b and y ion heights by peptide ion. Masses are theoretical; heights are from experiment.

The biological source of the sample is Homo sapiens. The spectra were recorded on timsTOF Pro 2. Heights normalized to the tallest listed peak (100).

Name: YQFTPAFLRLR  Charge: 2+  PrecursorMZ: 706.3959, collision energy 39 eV
288.203;55 = y2 / 444.304;17 = y3 / 637.298;40 = b5
872.547;100 = y7 / 968.488;33 = b8 / 1124.589;33 = b9
1237.673;37 = b10

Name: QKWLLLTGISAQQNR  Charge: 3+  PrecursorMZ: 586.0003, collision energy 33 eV
222.124;43 = b3^2 / 308.662;43 = y5^2 / 352.178;48 = y6^2
417.220;30 = y3 / 443.240;26 = b3 / 470.784;40 = b8^2
487.754;39 = y9^2 / 527.326;24 = b9^2 / 545.279;97 = y4
556.324;33 = b4 / 570.842;28 = b10^2 / 616.316;100 = y5
657.380;33 = y12^2 / 669.408;50 = b5 / 703.348;90 = y6
782.492;29 = b6 / 791.441;30 = b14^2 / 816.432;25 = y7
873.454;51 = y8 / 883.540;34 = b7 / 940.561;34 = b8
974.501;19 = y9 / 1053.646;31 = b9 / 1087.585;5 = y10
1140.678;38 = b10 / 1211.715;35 = b11

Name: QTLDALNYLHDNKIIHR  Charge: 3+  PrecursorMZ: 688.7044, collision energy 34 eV
230.114;45 = b2 / 312.178;82 = y2 / 343.198;40 = b3
390.746;7 = y6^2 / 425.262;62 = y3 / 448.259;45 = y7^2
516.789;55 = y8^2 / 529.262;59 = b5 / 538.346;36 = y4
573.331;52 = y9^2 / 585.301;50 = b10^2 / 654.862;58 = y10^2
666.441;46 = y5 / 711.884;75 = y11^2 / 756.389;35 = b7
768.426;57 = y12^2 / 780.484;42 = y6 / 803.944;87 = y13^2
861.458;58 = y14^2 / 895.511;61 = y7 / 918.000;51 = y15^2
968.524;100 = y16^2 / 1032.570;22 = y8 / 1145.654;50 = y9

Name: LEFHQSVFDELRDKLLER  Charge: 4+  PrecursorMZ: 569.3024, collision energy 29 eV
552.261;84 = b9^2 / 643.857;68 = y10^2 / 717.391;70 = y11^2
742.352;9 = b6 / 766.925;100 = y12^2 / 841.420;71 = b7
874.471;56 = y14^2 / 1103.516;61 = b9 / 1286.706;31 = y10

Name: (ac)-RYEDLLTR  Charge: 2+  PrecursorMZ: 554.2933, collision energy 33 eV
276.167;79 = y2 / 389.251;60 = y3 / 491.225;50 = b3
502.335;100 = y4 / 606.252;91 = b4 / 617.362;37 = y5
719.336;76 = b5 / 909.468;69 = y7

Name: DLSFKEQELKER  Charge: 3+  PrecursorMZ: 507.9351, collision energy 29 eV
316.150;66 = b3 / 432.257;29 = y3 / 466.246;17 = y7^2
530.293;52 = y8^2 / 545.341;45 = y4 / 603.828;54 = y9^2
647.344;100 = y10^2 / 674.383;36 = y5 / 703.886;61 = y11^2
720.356;50 = b6 / 802.442;47 = y6 / 848.415;33 = b7
931.484;39 = y7 / 977.457;54 = b8 / 1059.579;24 = y8

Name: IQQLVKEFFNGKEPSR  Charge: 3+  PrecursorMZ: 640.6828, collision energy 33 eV
242.150;55 = b2 / 359.204;100 = y3 / 370.208;33 = b3
394.206;80 = y7^2 / 483.293;15 = b4 / 488.246;9 = y4
541.275;76 = y9^2 / 605.796;57 = y10^2 / 616.341;74 = y5
669.844;63 = y11^2 / 673.363;33 = y6 / 710.456;39 = b6
719.378;93 = y12^2 / 775.920;70 = y13^2 / 781.422;33 = b13^2
787.406;61 = y7 / 839.499;22 = b7 / 839.949;63 = y14^2
903.979;52 = y15^2 / 934.474;44 = y8 / 986.567;33 = b8
1081.542;40 = y9 / 1133.635;7 = b9 / 1210.585;13 = y10
1338.680;19 = y11 / 1432.795;15 = b12

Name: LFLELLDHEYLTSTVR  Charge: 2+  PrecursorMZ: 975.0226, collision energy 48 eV
261.160;100 = b2 / 374.244;83 = b3 / 462.267;67 = y4
503.286;55 = b4 / 563.315;52 = y5 / 616.370;78 = b5
676.399;19 = y6 / 729.455;58 = b6 / 839.462;44 = y7
968.505;67 = y8 / 981.540;20 = b8 / 1105.564;48 = y9
1110.583;19 = b9 / 1220.591;51 = y10 / 1333.675;52 = y11
1446.759;55 = y12 / 1575.801;40 = y13

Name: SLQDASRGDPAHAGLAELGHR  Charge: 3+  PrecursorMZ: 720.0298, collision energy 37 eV
329.182;28 = b3 / 369.199;39 = y3 / 462.257;49 = y9^2
482.283;28 = y4 / 514.244;34 = b10^2 / 530.786;63 = y10^2
549.762;66 = b11^2 / 611.326;45 = y5 / 614.831;69 = y12^2
618.292;29 = b12^2 / 653.810;49 = b13^2 / 682.321;57 = b14^2
682.363;32 = y6 / 738.863;66 = b15^2 / 758.379;37 = b7
774.382;38 = b16^2 / 795.447;28 = y7 / 815.401;35 = b8
838.903;28 = b17^2 / 852.469;60 = y8 / 895.445;56 = b18^2
915.454;39 = y18^2 / 923.506;61 = y9 / 930.428;100 = b9
979.483;33 = y19^2 / 992.485;28 = b20^2 / 1060.565;31 = y10
1098.517;52 = b11 / 1228.655;38 = y12 / 1235.576;21 = b12

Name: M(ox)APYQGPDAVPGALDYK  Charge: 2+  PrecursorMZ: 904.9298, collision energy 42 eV
219.080;34 = b2 / 310.176;42 = y2 / 425.203;35 = y3
479.196;26 = b4 / 538.287;33 = y4 / 607.254;54 = b5
609.324;30 = y5 / 664.276;26 = b6 / 666.346;24 = y6
763.398;100 = y7 / 862.467;56 = y8 / 876.356;10 = b8
933.504;34 = y9 / 947.393;32 = b9 / 1046.461;38 = b10
1145.584;36 = y11 / 1202.605;30 = y12 / 1330.664;39 = y13
1384.657;15 = b14 / 1493.727;28 = y14 / 1590.780;24 = y15

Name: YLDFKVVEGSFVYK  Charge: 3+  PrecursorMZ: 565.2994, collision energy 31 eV
277.155;29 = b2 / 310.176;24 = y2 / 392.182;36 = b3
409.245;61 = y3 / 464.742;45 = y8^2 / 578.324;31 = y10^2
643.327;32 = b11^2 / 643.345;26 = y5 / 651.858;31 = y11^2
667.345;29 = b5 / 700.366;28 = y6 / 709.372;47 = y12^2
765.914;100 = y13^2 / 766.413;42 = b6 / 829.409;52 = y7
865.482;22 = b7 / 928.477;85 = y8 / 1027.546;51 = y9
1155.641;23 = y10

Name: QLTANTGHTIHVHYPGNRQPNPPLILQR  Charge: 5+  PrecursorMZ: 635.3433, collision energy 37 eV
303.178;37 = y2 / 370.245;40 = y6^2 / 416.262;67 = y3
528.278;65 = b5 / 529.346;70 = y4 / 642.430;38 = y5
739.482;90 = y6 / 751.931;32 = y13^2 / 787.397;15 = b14^2
800.458;75 = y14^2 / 836.535;88 = y7 / 881.989;87 = y15^2
950.519;8 = y16^2 / 950.578;34 = y8 / 1000.053;52 = y17^2
1047.631;76 = y9 / 1068.582;100 = y18^2 / 1175.690;23 = y10